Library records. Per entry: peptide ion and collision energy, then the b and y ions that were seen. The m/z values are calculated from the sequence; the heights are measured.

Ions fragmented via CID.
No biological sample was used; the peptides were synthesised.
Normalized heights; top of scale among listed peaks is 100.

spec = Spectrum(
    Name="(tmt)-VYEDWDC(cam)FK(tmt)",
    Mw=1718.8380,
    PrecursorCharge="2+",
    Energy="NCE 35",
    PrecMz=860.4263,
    peakList={1391.614: (42, "y8"), 1344.577: (6, "b8"), 1228.551: (14, "y7"), 1197.508: (6, "b7"), 1099.508: (26, "y6"), 1037.478: (80, "b6"), 984.481: (88, "y5"), 922.451: (7, "b5"), 798.402: (16, "y4"), 736.371: (100, "b4"), 683.375: (96, "y3"), 621.345: (21, "b3"), 523.344: (9, "y2"), 492.302: (11, "b2"), 376.276: (13, "y1"), 329.239: (19, "b1")}
)

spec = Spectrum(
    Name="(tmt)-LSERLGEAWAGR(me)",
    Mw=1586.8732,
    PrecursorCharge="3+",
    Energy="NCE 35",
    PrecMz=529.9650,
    peakList={1245.633: (1, "y11"), 1085.615: (3, "b8"), 873.458: (24, "y8"), 760.374: (33, "y7"), 715.430: (95, "b4"), 703.352: (14, "y6"), 700.380: (100, "b11++"), 671.869: (56, "b10++"), 636.351: (36, "b9++"), 623.320: (39, "y11++"), 579.804: (4, "y10++"), 574.310: (65, "y5"), 559.329: (33, "b3"), 543.311: (14, "b8++"), 515.283: (83, "y9++"), 507.793: (52, "b7++"), 503.272: (43, "y4"), 443.271: (7, "b6++"), 437.233: (1, "y8++"), 430.286: (13, "b2"), 414.761: (4, "b5++"), 358.219: (39, "b4++"), 343.254: (14, "b1"), 317.193: (23, "y3"), 287.658: (2, "y5++"), 252.140: (2, "y4++"), 246.156: (5, "y2"), 189.135: (12, "y1"), 159.100: (4, "y3++")}
)

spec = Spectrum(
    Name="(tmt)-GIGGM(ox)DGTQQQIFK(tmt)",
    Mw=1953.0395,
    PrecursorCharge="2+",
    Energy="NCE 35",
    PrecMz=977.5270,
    peakList={1578.778: (5, "b13"), 1554.778: (5, "y12"), 1497.757: (2, "y11"), 1431.710: (8, "b12"), 1318.626: (7, "b11"), 1293.700: (6, "y9"), 1190.567: (6, "b10"), 1178.673: (100, "y8"), 1121.652: (3, "y7"), 1062.509: (6, "b9"), 1020.604: (8, "y6"), 892.545: (14, "y5"), 834.435: (3, "y13++"), 833.402: (2, "b7"), 777.893: (62, "y12++"), 776.381: (81, "b6"), 764.487: (13, "y4"), 749.382: (3, "y11++"), 661.354: (5, "b5"), 636.428: (20, "y3"), 523.344: (53, "y2"), 514.319: (8, "b4"), 457.297: (7, "b3"), 400.276: (13, "b2"), 376.276: (34, "y1"), 287.192: (3, "b1")}
)

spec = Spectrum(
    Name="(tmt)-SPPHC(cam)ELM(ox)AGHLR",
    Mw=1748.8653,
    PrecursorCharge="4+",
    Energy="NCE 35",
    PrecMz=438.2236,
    peakList={663.313: (8, "b10++"), 648.367: (8, "b4"), 620.290: (23, "y10++"), 599.283: (38, "b8++"), 553.320: (62, "y5"), 551.760: (100, "y9++"), 525.766: (92, "b7++"), 511.308: (15, "b3"), 488.230: (23, "b11+++"), 482.283: (46, "y4"), 471.745: (8, "y8++"), 469.224: (62, "b6++"), 425.262: (54, "y3"), 414.255: (15, "b2"), 407.224: (15, "y7++"), 404.702: (23, "b5++"), 350.682: (15, "y6++"), 324.687: (46, "b4++"), 317.202: (23, "b1"), 288.203: (23, "y2"), 241.645: (15, "y4++"), 213.135: (15, "y3++"), 175.119: (8, "y1")}
)

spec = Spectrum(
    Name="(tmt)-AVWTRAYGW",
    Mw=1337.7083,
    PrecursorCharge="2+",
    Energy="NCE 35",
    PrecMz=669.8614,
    peakList={1134.626: (10, "b8"), 1077.604: (9, "b7"), 1038.516: (100, "y8"), 939.447: (98, "y7"), 914.541: (6, "b6"), 843.504: (6, "b5"), 753.368: (40, "y6"), 687.403: (22, "b4"), 652.320: (38, "y5"), 586.355: (44, "b3"), 567.817: (90, "b8++"), 539.306: (65, "b7++"), 519.761: (2, "y8++"), 496.219: (9, "y4"), 457.774: (33, "b6++"), 425.182: (5, "y3"), 422.256: (64, "b5++"), 400.276: (73, "b2"), 377.188: (3, "y6++"), 301.207: (77, "b1"), 262.119: (34, "y2"), 205.097: (9, "y1")}
)

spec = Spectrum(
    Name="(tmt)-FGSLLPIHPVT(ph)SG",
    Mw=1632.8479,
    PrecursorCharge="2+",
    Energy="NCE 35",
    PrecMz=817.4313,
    peakList={1290.777: (2, "b10"), 1257.624: (2, "y12"), 1191.709: (4, "b9"), 1113.570: (3, "y10"), 1094.656: (100, "b8"), 1000.486: (8, "y9"), 957.597: (43, "b7"), 887.402: (32, "y8"), 844.513: (3, "b6"), 790.349: (33, "y7"), 779.915: (22, "b12++"), 747.460: (67, "b5"), 736.399: (10, "b11++"), 677.265: (16, "y6"), 645.892: (54, "b10++"), 634.376: (15, "b4"), 629.316: (45, "y12++"), 596.358: (10, "b9++"), 557.289: (5, "y10++"), 547.832: (29, "b8++"), 540.207: (42, "y5"), 521.292: (4, "b3"), 500.747: (2, "y9++"), 444.205: (3, "y8++"), 443.154: (9, "y4"), 395.678: (2, "y7++"), 377.239: (4, "b1"), 344.085: (2, "y3"), 339.136: (1, "y6++")}
)

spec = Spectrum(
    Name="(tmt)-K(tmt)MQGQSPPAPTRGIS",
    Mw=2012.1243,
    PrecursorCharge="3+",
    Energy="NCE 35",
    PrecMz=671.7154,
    peakList={1426.711: (2, "y14"), 1383.782: (1, "b9"), 1167.612: (7, "y12"), 1118.639: (18, "b6"), 1110.590: (2, "y11"), 1031.607: (12, "b5"), 982.532: (18, "y10"), 954.548: (1, "b14++"), 903.549: (4, "b4"), 898.006: (10, "b13++"), 895.500: (67, "y9"), 846.527: (5, "b3"), 798.447: (39, "y8"), 791.445: (8, "b11++"), 718.469: (2, "b2"), 701.394: (6, "y7"), 692.395: (38, "b9++"), 656.876: (11, "b8++"), 648.339: (5, "y13++"), 630.357: (28, "y6"), 608.350: (12, "b7++"), 587.428: (10, "b1"), 584.309: (2, "y12++"), 559.823: (100, "b6++"), 555.799: (2, "y11++"), 533.304: (1, "y5"), 516.307: (61, "b5++"), 452.278: (12, "b4++"), 448.253: (41, "y9++"), 423.767: (19, "b3++"), 399.727: (7, "y8++"), 359.738: (7, "b2++"), 315.682: (3, "y6++"), 294.218: (4, "b1++")}
)

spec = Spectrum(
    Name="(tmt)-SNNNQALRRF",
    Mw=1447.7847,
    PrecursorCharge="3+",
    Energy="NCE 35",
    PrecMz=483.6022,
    peakList={971.511: (5, "b7"), 858.427: (10, "b6"), 787.390: (10, "b5"), 662.410: (12, "y5"), 659.331: (49, "b4"), 642.360: (17, "b9++"), 591.373: (15, "y4"), 566.802: (12, "y9++"), 564.310: (100, "b8++"), 545.288: (85, "b3"), 509.781: (2, "y8++"), 452.759: (39, "y7++"), 431.245: (68, "b2"), 395.738: (22, "y6++"), 331.708: (27, "y5++"), 322.187: (27, "y2"), 317.202: (27, "b1"), 296.190: (10, "y4++"), 166.086: (7, "y1")}
)

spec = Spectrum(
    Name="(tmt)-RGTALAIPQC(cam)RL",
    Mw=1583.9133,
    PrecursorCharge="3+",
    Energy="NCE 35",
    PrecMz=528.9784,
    peakList={912.583: (12, "b7"), 857.466: (3, "y7"), 799.499: (32, "b6"), 786.429: (5, "y6"), 728.462: (5, "b5"), 727.417: (1, "b11++"), 673.345: (100, "y5"), 649.366: (1, "b10++"), 615.378: (1, "b4"), 576.292: (7, "y4"), 569.351: (5, "b9++"), 505.321: (3, "b8++"), 485.779: (15, "y8++"), 456.795: (89, "b7++"), 448.234: (7, "y3"), 443.293: (7, "b2"), 400.253: (67, "b6++"), 393.718: (3, "y6++"), 386.271: (10, "b1"), 364.734: (12, "b5++"), 337.176: (27, "y5++"), 308.192: (3, "b4++"), 272.674: (2, "b3++")}
)

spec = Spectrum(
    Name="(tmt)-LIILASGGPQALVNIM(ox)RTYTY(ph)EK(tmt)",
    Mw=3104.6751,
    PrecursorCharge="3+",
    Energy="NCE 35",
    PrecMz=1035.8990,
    peakList={1742.839: (2, "y11"), 1690.047: (6, "b15"), 1643.770: (4, "y10"), 1576.962: (5, "b14"), 1529.727: (1, "y9"), 1462.919: (16, "b13"), 1416.643: (7, "y8"), 1382.221: (45, "y22++"), 1365.711: (31, "b22++"), 1363.851: (15, "b12"), 1325.679: (63, "y21++"), 1301.189: (17, "b21++"), 1269.608: (64, "y7"), 1250.767: (16, "b11"), 1212.595: (62, "y19++"), 1179.730: (18, "b10"), 1177.077: (55, "y18++"), 1133.561: (42, "y17++"), 1129.151: (16, "b19++"), 1113.507: (23, "y6"), 1105.050: (37, "y16++"), 1076.539: (17, "y15++"), 1051.671: (2, "b9"), 1047.619: (6, "b18++"), 1012.459: (22, "y5"), 997.095: (62, "b17++"), 963.984: (14, "y13++"), 954.619: (47, "b8"), 928.465: (11, "y12++"), 897.597: (29, "b7"), 871.923: (12, "y11++"), 849.396: (19, "y4"), 840.576: (51, "b6"), 822.389: (32, "y10++"), 765.367: (7, "y9++"), 753.544: (84, "b5"), 748.348: (16, "y3"), 708.825: (3, "y8++"), 682.506: (100, "b4"), 635.308: (10, "y7++"), 569.422: (86, "b3"), 505.318: (7, "y2"), 456.338: (80, "b2"), 376.276: (26, "y1"), 343.254: (40, "b1")}
)